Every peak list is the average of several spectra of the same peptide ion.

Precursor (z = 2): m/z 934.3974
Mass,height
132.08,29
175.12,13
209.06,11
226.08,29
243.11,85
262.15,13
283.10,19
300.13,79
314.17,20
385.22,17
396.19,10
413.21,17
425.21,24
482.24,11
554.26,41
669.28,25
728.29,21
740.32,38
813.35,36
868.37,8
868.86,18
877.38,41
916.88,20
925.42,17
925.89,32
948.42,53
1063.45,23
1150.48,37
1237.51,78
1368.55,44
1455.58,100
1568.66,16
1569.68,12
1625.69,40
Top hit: NQGLSMSSDAHADEYSR
Est. probability: 99%
Chemical formula: C74H114N24O31S | Theoretical neutral mass: 1866.7803 Da | Matched intensity: 91% | Bonds covered: 15 of 16
Labelled peaks: {"175.12": "y1", "226.08": "b2-NH3", "243.11": "b2", "262.15": "y2", "283.10": "b3-NH3", "300.13": "b3", "385.22": "a4", "396.19": "b4-NH3", "413.21": "b4", "425.21": "y3", "482.24": "b5-H2O", "554.26": "y4", "669.28": "y5", "728.29": "y13²⁺", "740.32": "y6", "813.35": "y15²⁺", "868.37": "y16-H2O²⁺", "868.86": "y16-NH3²⁺", "877.38": "y7", "925.89": "parent-NH3²⁺", "948.42": "y8", "1063.45": "y9", "1150.48": "y10", "1237.51": "y11", "1368.55": "y12", "1455.58": "y13", "1568.66": "y14", "1569.68": "y14+i", "1625.69": "y15"}

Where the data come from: The sample analysed here came from Escherichia coli. Spectra were acquired by HCD fragmentation.